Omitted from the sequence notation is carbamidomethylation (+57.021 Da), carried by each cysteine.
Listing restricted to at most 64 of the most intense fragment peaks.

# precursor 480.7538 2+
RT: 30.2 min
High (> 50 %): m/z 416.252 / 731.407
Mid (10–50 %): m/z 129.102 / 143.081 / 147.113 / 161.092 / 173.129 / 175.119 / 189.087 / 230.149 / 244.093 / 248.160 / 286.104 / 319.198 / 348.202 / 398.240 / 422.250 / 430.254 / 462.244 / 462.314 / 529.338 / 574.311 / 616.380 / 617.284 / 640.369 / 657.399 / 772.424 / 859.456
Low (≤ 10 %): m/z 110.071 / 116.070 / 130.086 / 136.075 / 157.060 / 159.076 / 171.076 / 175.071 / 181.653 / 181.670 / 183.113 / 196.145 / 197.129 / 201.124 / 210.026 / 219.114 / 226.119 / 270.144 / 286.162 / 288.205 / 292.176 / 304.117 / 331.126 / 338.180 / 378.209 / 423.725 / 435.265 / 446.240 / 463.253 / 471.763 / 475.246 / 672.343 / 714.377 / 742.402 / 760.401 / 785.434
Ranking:
  TSDQLPATK	0.99
Formula: C40H69N11O16
Calculated monoisotopic mass: 959.4924 Da
Share of listed intensity explained: 50%
Backbone bonds with an ion: 8 of 8
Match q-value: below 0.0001
Order not shown by the fragments: none
Assigned peaks: 129.102 y1-H2O | 130.086 y1-NH3 | 147.113 y1 | 161.092 a2 | 171.076 b2-H2O | 189.087 b2 | 230.149 y2-H2O | 244.093 DQ internal | 248.160 y2 | 270.144 PAT internal | 286.104 b3-H2O | 304.117 b3 | 319.198 y3 | 331.126 SDQ internal | 398.240 y4-H2O | 416.252 y4 | 529.338 y5 | 640.369 y6-NH3 | 657.399 y6 | 772.424 y7 | 859.456 y8

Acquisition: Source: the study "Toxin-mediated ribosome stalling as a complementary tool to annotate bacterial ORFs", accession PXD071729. The sample was obtained from Mycobacterium tuberculosis H37Rv. The proteins had been digested by trypsin. Acquisition was done on Orbitrap Eclipse.